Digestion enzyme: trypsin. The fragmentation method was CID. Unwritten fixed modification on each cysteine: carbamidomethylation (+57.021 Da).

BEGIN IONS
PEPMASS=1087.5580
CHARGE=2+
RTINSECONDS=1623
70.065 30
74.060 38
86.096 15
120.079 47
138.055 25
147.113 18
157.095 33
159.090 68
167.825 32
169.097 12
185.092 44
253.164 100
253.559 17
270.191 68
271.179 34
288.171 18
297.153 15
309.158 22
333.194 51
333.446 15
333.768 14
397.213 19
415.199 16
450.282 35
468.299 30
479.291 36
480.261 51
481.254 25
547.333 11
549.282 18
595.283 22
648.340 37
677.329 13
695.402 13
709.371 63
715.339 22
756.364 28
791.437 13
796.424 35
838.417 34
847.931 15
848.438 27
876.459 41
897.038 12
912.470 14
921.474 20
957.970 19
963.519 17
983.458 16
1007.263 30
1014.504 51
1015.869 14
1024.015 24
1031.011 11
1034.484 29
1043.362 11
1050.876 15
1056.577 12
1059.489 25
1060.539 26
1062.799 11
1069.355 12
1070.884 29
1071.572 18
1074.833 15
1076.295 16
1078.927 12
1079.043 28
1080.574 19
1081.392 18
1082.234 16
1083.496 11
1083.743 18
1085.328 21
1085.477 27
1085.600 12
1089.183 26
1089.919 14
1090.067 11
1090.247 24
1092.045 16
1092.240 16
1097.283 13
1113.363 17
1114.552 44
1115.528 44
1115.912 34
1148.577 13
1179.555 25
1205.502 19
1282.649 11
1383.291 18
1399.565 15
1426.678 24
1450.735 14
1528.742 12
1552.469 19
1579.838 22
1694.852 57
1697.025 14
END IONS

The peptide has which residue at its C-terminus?
Lysine [K].

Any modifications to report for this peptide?
None to report.

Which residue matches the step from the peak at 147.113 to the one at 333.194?
A difference of 186.081 is observed; it matches tryptophan (W), residue mass 186.079.

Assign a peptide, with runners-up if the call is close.
LRPTPFPMSSPSPALDFWK (99%)

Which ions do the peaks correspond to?
b_2-NH3 at 253.164; imm(W) at 159.090; b_2 at 270.191; b_16 at 1694.852; y_3 at 480.261; y_2 at 333.194; b_18++ at 1014.504; imm(F) at 120.079; b_10 at 1114.552; y_7 at 876.459; imm(T) at 74.060; b_4-H2O at 450.282; imm(P) at 70.065; b_4 at 468.299; precursor-NH3++ at 1079.043; b_16++ M+1 at 848.438; y_9 at 1060.539; b_15 at 1579.838; y_4 at 595.283; b_17++ at 921.474; b_10-NH3++ at 549.282; y_1 at 147.113; b_16++ at 847.931; imm(L/I) at 86.096; b_17-H2O++ at 912.470; y_18++ at 1031.011; b_5-H2O at 547.333

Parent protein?
Chromosome 5 C1orf56 homolog (A0A9L0SLJ4), residues 392 to 410; it is shared, with other genes numbering 3.